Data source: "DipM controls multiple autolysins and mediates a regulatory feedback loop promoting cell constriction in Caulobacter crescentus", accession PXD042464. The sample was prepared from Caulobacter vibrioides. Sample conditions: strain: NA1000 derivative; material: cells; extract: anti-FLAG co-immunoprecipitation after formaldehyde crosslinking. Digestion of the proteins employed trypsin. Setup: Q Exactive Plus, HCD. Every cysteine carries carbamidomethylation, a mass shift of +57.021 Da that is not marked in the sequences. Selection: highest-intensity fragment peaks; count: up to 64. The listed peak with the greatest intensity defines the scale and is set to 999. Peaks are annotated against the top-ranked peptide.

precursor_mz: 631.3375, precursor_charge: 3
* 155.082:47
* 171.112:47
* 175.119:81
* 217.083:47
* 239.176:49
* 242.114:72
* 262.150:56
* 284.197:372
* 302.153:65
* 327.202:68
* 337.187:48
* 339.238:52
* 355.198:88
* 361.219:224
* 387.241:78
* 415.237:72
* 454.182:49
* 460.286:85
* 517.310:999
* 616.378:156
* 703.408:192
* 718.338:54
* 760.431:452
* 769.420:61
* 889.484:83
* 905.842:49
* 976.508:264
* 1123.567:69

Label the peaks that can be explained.
175.119 is y1; 262.150 is y2; 361.219 is y3; 460.286 is y4; 517.310 is y5; 616.378 is y6; 703.408 is y7; 760.431 is y8; 889.484 is y9; 976.508 is y10; 1123.567 is y11; 171.112 is b2; 284.197 is b3; 415.237 is b4; 769.420 is b8; 387.241 is a4; 155.082 is PG internal; 217.083 is SE internal; 242.114 is PGS internal; 302.153 is GIM internal; 355.198 is PGSI internal

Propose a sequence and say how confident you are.
IGIMPGSIFSEGSVGVVSR
Reliability: confident

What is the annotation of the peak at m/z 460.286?
For m/z 460.286, the assignment is y4: the last 4 residues (VVSR), charge 1+.

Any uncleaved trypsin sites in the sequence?
No site was missed.

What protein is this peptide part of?
Succinate--CoA ligase [ADP-forming] subunit alpha (sucD, A0A0H3C3C4), residues 135 to 153.

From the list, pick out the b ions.
b2, b3, b4 and b8.